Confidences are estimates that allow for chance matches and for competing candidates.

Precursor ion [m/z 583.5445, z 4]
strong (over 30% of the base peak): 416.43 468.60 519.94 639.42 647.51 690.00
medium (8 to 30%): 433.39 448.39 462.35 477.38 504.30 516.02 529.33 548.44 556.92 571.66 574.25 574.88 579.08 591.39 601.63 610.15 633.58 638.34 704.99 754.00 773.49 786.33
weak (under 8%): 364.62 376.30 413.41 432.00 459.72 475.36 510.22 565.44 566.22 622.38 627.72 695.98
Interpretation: [+229.1629]-ADLPC[+57.0215]HDPQDQPHSAGK[+229.1629]
Assignment confidence: very high, 99%
Formula: C93[13C]8H157N27[15N]2O32S | Theoretical neutral mass: 2330.1479 Da | Share of listed intensity explained: 72% | Order not shown by the fragments: A1-D2, P4-C5, P8-D10, P12-H13
Matched peaks:
376.30 → y1
413.41 → y6++
416.43 → b2
433.39 → y2
462.35 → b6++
477.38 → y7++
504.30 → y3
519.94 → b7++
529.33 → b3
579.08 → parent-H2O++++
591.39 → y4
610.15 → b14+++
639.42 → y15+++
647.51 → y10++
690.00 → b10++
695.98 → y11-H2O++
704.99 → y11++
754.00 → b11++
773.49 → y12++
786.33 → b5

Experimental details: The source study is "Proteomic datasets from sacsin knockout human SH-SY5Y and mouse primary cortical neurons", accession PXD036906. Sample source (organism): Mus musculus. The digestion used trypsin. Fragmented by CID. Fragments were measured at unit resolution, so match them within 0.5 m/z.